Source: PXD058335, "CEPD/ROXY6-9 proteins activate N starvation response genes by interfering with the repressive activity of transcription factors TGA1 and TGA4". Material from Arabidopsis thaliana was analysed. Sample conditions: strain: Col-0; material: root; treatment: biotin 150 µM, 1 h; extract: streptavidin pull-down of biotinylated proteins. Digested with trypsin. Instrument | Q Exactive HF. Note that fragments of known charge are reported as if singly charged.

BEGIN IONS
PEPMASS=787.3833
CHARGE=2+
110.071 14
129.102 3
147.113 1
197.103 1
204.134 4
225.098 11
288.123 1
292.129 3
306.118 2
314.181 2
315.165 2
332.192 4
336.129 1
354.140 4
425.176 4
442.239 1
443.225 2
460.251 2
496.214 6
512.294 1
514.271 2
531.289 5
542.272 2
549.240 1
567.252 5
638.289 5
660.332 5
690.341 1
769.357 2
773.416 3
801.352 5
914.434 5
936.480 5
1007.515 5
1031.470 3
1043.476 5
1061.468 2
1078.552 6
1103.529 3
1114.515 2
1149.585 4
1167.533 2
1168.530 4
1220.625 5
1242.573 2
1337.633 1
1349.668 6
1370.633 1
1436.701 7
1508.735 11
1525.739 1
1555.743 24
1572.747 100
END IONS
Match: HSEAAAAYIEAQQGK (prob. 99%)
Modified residues: none; Theoretical neutral mass: 1572.7532 Da; Matched intensity: 47%; Bond coverage: 14 of 14
Matched peaks:
110.071	imm. H
129.102	y1-18
147.113	y1
197.103	a2
204.134	y2
225.098	b2
314.181	y3-18
315.165	y3-17
332.192	y3
336.129	b3-18
354.140	b3
425.176	b4
442.239	y4-18
443.225	y4-17
460.251	y4
496.214	b5
531.289	y5
549.240	b6-18
567.252	b6
638.289	b7
660.332	y6
773.416	y7
801.352	b8
914.434	b9
936.480	y8
1007.515	y9
1043.476	b10
1078.552	y10
1114.515	b11
1149.585	y11
1220.625	y12
1242.573	b12
1349.668	y13
1370.633	b13
1436.701	y14